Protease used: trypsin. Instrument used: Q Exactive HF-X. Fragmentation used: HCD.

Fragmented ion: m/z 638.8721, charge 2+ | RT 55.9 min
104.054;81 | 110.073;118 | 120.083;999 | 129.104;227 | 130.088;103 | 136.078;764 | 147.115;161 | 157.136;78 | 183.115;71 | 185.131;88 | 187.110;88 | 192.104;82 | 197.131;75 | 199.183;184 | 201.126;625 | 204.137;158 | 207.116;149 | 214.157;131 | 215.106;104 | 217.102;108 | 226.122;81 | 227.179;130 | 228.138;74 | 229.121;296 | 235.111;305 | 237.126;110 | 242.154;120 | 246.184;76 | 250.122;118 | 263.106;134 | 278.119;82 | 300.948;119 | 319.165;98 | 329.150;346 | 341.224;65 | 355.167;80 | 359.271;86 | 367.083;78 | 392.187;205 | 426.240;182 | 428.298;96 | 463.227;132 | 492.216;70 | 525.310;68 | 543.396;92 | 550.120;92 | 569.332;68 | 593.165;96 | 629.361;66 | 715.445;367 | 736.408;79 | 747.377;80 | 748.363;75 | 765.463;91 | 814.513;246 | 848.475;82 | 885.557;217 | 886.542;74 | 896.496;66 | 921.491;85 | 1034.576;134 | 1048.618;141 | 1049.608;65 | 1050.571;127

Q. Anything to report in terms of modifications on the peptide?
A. No, none to report.

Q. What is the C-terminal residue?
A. Lysine (K).

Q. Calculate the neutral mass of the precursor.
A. M = (m/z − 1.00728) × 2 = 1275.730 Da.

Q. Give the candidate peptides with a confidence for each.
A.
1. DIYAVGDAILVK (99%)

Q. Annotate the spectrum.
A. y1-H2O = 129.10 | y1-NH3 = 130.09 | immonium Y = 136.08 | y1 = 147.12 | a2 = 201.13 | internal AVG = 228.14 | b2 = 229.12 | y2 = 246.18 | y3 = 359.27 | b3 = 392.19 | b4 = 463.23 | y5 = 543.40 | y7 = 715.45 | y8 = 814.51 | y9 = 885.56 | y10 = 1048.62

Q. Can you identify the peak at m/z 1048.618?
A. You are looking at y10 at m/z 1048.618, which corresponds to the last 10 residues (YAVGDAILVK), charge 1+.

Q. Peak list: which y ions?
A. y1, y2, y3, y5, y7, y8, y9 and y10.

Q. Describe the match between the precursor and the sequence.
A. Theoretical m/z 638.8610; mass error +17.4 ppm.